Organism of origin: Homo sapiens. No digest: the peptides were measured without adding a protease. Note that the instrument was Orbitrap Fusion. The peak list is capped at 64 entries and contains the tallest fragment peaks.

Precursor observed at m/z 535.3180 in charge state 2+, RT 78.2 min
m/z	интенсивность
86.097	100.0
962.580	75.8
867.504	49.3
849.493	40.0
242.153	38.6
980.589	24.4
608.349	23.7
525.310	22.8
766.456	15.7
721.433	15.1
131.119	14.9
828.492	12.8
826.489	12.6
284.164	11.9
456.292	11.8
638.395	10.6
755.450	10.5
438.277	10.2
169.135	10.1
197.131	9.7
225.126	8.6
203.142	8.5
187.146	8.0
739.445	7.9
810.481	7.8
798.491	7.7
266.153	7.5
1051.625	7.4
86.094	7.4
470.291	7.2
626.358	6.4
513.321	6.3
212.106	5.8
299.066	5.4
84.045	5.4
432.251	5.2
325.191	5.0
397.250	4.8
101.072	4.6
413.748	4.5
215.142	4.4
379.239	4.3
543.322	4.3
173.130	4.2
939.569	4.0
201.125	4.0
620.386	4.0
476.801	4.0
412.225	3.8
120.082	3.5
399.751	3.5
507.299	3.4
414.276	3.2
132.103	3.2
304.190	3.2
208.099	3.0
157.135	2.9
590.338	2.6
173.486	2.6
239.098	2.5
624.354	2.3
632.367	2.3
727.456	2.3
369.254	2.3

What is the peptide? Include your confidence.
LQPVSLQTIA
Confidence: almost certain, 99%
Other contenders: none close

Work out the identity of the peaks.
84.045 → Imm-Q-NH3
86.097 → Imm-L/I
101.072 → Imm-Q
169.135 → int PV-CO
173.130 → int SL-CO
187.146 → int TI-CO
197.131 → int PV
201.125 → int SL
203.142 → y2+
215.142 → int TI
225.126 → b2-NH3+
242.153 → b2+
266.153 → int PVS-H2O
284.164 → int PVS
304.190 → y3+
325.191 → int QPV
397.250 → int PVSL
412.225 → int QPVS
432.251 → y4+
438.277 → b4+
507.299 → b5-H2O+
525.310 → b5+
620.386 → b6-H2O+
626.358 → int PVSLQT
632.367 → y6+
638.395 → b6+
766.456 → b7+
810.481 → y8-H2O+
828.492 → y8+
849.493 → b8-H2O+
867.504 → b8+
962.580 → b9-H2O+
980.589 → b9+

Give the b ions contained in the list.
b2, b4, b5, b6, b7, b8 and b9.